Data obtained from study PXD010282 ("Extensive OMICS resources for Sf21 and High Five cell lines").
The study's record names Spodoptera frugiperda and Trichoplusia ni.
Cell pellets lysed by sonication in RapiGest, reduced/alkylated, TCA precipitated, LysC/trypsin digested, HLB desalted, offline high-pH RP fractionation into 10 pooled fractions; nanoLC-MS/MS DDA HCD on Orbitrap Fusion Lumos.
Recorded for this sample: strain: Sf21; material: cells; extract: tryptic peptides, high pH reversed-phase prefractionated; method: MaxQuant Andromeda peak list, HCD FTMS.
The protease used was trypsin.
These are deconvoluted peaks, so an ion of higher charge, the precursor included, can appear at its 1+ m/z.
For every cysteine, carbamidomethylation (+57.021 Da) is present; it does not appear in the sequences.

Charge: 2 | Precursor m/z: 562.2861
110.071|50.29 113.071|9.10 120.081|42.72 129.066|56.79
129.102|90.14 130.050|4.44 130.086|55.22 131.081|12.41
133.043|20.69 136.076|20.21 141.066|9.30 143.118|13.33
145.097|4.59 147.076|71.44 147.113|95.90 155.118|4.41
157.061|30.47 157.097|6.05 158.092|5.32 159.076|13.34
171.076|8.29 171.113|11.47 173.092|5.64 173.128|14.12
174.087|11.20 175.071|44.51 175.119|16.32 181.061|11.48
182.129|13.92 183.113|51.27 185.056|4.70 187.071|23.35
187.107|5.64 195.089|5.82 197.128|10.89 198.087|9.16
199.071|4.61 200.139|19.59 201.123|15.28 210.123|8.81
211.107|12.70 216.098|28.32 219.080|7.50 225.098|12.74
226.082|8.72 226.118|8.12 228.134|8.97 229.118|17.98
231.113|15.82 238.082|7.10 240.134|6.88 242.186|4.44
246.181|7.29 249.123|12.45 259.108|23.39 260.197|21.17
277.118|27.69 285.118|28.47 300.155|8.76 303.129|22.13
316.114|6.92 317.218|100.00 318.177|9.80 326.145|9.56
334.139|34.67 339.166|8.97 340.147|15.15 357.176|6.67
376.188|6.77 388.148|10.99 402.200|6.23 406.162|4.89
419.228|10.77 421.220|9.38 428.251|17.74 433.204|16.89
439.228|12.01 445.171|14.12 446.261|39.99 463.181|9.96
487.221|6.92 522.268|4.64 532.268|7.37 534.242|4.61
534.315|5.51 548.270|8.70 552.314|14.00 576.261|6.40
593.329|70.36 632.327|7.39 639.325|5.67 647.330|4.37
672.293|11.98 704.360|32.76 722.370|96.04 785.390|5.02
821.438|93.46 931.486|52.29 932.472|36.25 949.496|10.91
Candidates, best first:
1) SSQVEFEGLK | near certain, 99%
Mass error: +1.7 ppm
Cleavages seen: 8 of 9
Precursor neutral mass: 1122.558 Da
Order not fixed by the main ion series: none
Peak assignments: immonium F 120.08, y1-H2O 129.10, y1-NH3 130.09, internal GL-CO 143.12, a2 147.08, y1 147.11, b2-H2O 157.06, internal EG-CO 159.08, internal GL 171.11, b2 175.07, internal EG 187.07, internal SQ-H2O 198.09, internal QV-CO 200.14, internal VE-CO 201.12, internal VE-H2O 211.11, internal SQ 216.10, internal QV 228.13, internal VE 229.12, y2-H2O 242.19, internal EF-CO 249.12, internal EF-H2O 259.11, y2 260.20, internal EF 277.12, b3-H2O 285.12, internal EGL 300.16, b3 303.13, y3 317.22, internal FEG 334.14, internal QVE-H2O 339.17, internal QVE 357.18, internal VEF 376.19, internal EFE-H2O 388.15, b4 402.20, internal EFE 406.16, y4-H2O 428.25, y4 446.26, internal EFEG 463.18, y5 593.33, y6-H2O 704.36, y6 722.37, y7 821.44, y8-H2O 931.49, y8-NH3 932.47, y8 949.50